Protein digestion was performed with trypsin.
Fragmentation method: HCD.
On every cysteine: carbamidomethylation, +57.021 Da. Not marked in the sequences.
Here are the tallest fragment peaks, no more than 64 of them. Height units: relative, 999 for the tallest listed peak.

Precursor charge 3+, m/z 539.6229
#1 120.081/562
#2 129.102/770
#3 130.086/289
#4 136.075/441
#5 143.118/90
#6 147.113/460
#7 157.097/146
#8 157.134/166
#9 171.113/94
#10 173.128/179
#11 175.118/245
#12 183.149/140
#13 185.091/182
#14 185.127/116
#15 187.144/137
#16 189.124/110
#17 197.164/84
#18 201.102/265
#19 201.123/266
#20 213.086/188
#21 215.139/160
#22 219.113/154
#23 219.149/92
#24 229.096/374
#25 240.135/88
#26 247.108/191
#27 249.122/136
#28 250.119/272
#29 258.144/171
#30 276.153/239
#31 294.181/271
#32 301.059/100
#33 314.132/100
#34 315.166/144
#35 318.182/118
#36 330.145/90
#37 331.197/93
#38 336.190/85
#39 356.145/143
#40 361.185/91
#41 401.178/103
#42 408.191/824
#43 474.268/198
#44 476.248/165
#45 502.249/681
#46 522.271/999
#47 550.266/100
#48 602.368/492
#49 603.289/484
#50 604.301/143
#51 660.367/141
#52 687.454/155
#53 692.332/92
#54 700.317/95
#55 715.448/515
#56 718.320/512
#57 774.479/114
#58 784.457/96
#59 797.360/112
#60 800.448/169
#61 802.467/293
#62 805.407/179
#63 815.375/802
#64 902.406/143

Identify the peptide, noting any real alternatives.
KIFVGGLSPDTPEEK (0.99)

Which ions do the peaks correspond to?
imm. F (120.08); y(1)-H2O (129.10); y(1)-NH3 (130.09); int. GL-CO (143.12); y(1) (147.11); int. VG (157.10); int. GL (171.11); int. LS-CO (173.13); int. SP (185.09); int. LS (201.12); int. PD (213.09); y(2)-H2O (258.14); y(2) (276.15); int. PDT (314.13); int. GGLS (315.17); int. PEE (356.15); int. FVGG (361.19); y(7)^2 (408.19); y(4) (502.25); b(6) (602.37); y(5) (603.29); a(7) (687.45); y(6)-H2O (700.32); b(7) (715.45); y(6) (718.32); y(7)-H2O (797.36); y(7) (815.38); y(8) (902.41)